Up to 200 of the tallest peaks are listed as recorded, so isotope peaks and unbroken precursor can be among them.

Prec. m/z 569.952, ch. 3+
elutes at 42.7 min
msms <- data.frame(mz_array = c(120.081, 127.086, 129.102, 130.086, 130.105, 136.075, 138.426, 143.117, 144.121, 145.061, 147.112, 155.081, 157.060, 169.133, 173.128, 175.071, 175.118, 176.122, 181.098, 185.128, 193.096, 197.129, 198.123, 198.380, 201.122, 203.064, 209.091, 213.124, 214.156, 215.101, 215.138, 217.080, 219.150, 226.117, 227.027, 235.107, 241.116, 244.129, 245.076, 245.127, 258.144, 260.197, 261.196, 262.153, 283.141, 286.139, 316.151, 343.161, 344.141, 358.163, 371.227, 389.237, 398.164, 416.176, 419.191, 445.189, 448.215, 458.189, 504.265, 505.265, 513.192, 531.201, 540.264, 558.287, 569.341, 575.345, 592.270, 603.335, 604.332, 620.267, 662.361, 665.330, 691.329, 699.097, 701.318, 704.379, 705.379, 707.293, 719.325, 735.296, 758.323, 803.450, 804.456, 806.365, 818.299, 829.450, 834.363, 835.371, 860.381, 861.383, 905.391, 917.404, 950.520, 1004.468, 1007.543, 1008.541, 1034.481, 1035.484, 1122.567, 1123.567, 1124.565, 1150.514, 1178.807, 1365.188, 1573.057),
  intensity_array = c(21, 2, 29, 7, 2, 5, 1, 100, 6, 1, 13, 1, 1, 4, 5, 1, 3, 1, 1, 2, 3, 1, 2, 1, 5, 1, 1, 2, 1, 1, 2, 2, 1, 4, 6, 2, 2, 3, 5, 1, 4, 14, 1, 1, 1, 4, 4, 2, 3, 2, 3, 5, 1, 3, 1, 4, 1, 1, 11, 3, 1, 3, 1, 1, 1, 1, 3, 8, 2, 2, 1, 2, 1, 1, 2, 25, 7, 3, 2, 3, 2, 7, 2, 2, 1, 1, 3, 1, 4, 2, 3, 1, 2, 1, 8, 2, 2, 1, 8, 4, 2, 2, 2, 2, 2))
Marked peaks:
ion	m/z
y1 +K	147.112
y2 +L	260.197
y3 +E	389.237
y4 +D	504.265
y5 +V	603.335
y6 +T	704.379
y7 +V	803.450
y8 +F	950.520
y9 +G	1007.543
y10 +D	1122.567
b2 +(cam)-ID	286.139
b3 +G	343.161
b4 +D	458.189
b6 +KD	701.318
b7 +G	758.323
b8 +F	905.391
b9 +V	1004.468
y1-18	129.102
y1-17	130.086
y3-18	371.227
a1	143.117
a2	258.144
int(VT-28)	173.128
int(VT)	201.122
int(VD)	215.101
int(DE-28)	217.080
int(DK)	244.129
int(DE)	245.076
int(TVD)	316.151
int(DEL)	358.163
int(DGDK)	416.176
int(DGFV)	419.191
int(TVDE)	445.189
imm. F	120.081
y1-18 M+1	130.105
a1 M+1	144.121
y4 M+1	505.265
y5 M+1	604.332
y6 M+1	705.379
y7 M+1	804.456
y9 M+1	1008.541
y10 M+1	1123.567
y10 M+2	1124.565
Plausible peptides:
#1 (cam)-IDGDKDGFVTVDELK (confidence 0.70)
#2 other (confidence 0.30)
Measured neutral mass: 1706.834 Da

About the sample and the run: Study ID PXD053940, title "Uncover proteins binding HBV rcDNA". The sample was prepared from Homo sapiens. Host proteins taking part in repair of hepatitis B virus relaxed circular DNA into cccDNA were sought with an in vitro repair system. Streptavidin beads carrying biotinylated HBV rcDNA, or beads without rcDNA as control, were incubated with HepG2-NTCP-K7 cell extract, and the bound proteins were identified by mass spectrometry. The sample: strain: HepG2-NTCP-K7; material: cell extract; time: 5 min; extract: streptavidin bead pull-down, urea elution. Proteolysis was carried out with trypsin. The spectra come from Orbitrap Exploris 480, and fragmentation was by HCD.